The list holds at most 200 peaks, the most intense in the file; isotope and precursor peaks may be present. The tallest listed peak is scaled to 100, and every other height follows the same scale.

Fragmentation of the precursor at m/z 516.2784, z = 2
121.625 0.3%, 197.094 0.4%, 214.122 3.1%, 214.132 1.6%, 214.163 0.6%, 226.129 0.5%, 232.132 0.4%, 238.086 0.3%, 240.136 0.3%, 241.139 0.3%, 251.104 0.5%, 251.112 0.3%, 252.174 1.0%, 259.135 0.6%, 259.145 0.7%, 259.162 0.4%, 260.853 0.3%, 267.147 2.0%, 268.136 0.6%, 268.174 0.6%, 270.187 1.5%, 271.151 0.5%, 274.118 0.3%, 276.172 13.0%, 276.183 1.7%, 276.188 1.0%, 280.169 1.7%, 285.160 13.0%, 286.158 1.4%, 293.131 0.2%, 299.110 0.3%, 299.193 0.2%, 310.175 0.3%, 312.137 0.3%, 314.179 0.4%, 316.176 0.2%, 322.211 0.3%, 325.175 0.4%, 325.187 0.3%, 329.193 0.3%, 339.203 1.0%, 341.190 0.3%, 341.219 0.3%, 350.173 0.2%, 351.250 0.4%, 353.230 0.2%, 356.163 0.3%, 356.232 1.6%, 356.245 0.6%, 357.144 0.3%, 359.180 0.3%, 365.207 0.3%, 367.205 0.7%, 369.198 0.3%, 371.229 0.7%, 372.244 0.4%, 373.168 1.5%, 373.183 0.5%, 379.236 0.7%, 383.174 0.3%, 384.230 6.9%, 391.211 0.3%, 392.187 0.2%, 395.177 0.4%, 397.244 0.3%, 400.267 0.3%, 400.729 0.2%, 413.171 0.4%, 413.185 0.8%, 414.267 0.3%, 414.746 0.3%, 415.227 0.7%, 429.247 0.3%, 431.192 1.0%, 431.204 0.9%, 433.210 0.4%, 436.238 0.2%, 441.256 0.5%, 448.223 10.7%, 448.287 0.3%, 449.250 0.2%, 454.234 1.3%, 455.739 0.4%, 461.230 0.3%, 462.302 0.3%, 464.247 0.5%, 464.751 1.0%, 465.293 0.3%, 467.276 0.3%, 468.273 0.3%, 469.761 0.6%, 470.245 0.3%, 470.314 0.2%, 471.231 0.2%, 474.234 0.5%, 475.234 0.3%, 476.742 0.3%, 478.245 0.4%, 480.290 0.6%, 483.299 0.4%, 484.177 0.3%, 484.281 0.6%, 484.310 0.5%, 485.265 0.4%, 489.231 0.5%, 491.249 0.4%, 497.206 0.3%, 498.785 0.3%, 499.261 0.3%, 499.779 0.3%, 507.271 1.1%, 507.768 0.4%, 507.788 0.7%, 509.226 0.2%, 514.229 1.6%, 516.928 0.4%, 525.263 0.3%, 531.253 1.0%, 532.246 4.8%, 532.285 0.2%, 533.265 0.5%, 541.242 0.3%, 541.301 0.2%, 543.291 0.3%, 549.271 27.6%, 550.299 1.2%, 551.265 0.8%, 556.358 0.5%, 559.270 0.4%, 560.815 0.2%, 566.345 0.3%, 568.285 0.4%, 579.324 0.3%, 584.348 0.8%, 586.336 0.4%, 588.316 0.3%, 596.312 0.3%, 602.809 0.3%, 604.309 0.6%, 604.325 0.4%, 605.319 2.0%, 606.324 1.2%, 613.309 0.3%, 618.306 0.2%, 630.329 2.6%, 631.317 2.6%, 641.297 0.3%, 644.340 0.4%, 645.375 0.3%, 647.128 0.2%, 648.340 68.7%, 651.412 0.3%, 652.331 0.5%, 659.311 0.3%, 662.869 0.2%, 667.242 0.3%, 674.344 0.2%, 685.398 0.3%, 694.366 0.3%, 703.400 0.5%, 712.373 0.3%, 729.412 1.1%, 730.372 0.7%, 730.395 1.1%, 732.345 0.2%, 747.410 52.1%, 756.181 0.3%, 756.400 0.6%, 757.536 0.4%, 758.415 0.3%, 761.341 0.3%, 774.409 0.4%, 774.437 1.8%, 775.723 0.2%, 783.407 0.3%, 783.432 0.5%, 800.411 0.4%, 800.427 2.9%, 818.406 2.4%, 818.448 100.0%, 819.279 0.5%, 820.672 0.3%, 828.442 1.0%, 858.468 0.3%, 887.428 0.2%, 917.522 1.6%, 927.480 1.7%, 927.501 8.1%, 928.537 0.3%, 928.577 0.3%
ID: NLGVSLSE[Carbamidomethyl]R [65%]; something else [35%]
Measured neutral mass: 1030.542 Da
Ions assigned: 648.340 y5; 747.410 y6; 285.160 b3; 448.223 y3; 384.230 b4; 631.317 y5-NH3; 630.329 y5-H2O; 267.147 b3-H2O; 356.232 a4; 917.522 y8; 270.187 internal-LGV; 454.234 b5-NH3; 431.192 y3-NH3; 584.348 b6; 367.205 b4-NH3; 268.136 b3-NH3; 556.358 a6; 365.207 y6-H2O^2+; 543.291 y4-H2O

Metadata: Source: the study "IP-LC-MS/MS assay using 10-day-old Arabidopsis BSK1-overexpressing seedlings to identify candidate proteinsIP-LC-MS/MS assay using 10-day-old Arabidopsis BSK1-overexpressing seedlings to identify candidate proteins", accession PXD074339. Sample origin: Arabidopsis thaliana. Sample conditions: material: seedlings; time: 10 days; extract: anti-GFP immunoprecipitation. Proteolytic enzyme: trypsin. Peptides were fragmented with CID and the spectra were recorded on timsTOF Pro.